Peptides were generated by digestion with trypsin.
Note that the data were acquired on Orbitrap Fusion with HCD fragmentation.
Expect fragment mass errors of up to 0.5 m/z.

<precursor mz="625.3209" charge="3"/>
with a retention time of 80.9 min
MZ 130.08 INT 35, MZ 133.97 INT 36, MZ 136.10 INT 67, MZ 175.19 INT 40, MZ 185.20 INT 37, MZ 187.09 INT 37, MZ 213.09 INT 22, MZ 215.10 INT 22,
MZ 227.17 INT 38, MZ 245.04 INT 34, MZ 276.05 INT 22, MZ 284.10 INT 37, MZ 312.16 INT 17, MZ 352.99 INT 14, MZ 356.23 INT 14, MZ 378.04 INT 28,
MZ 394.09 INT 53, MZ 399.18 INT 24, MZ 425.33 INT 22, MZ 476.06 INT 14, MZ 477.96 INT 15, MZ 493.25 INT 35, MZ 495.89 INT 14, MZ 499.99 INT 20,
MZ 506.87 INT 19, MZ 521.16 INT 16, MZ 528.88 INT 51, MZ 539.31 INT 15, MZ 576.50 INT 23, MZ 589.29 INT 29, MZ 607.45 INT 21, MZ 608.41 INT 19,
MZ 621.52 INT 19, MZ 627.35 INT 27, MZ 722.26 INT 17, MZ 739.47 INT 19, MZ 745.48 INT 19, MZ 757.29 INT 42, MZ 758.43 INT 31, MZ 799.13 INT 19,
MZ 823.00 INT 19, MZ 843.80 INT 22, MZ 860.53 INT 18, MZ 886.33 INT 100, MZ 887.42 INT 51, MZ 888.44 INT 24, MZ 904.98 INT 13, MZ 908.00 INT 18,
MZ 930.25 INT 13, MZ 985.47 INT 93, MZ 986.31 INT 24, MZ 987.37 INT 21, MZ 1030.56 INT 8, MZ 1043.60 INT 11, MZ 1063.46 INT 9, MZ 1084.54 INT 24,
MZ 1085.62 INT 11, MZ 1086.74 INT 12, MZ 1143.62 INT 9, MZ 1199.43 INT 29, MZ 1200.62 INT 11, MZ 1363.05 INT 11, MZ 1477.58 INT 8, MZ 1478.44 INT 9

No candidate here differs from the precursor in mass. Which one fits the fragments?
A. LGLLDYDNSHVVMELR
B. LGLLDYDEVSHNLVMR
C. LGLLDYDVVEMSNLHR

C. Count the b and y ions that match: 7 for A, 9 for B and 15 for C.

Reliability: very high, 98%
Fragment annotation: {"175.19": "y1+", "312.16": "y2+", "425.33": "y3+", "213.09": "y3++", "539.31": "y4+", "757.29": "y6+", "886.33": "y7+", "985.47": "y8+", "493.25": "y8++", "1084.54": "y9+", "1199.43": "y10+", "1477.58": "y12+", "739.47": "y12++", "284.10": "b3+", "521.16": "y4-H2O+", "136.10": "Y immonium", "887.42": "y7+ isotope", "986.31": "y8+ isotope", "1085.62": "y9+ isotope", "1200.62": "y10+ isotope"}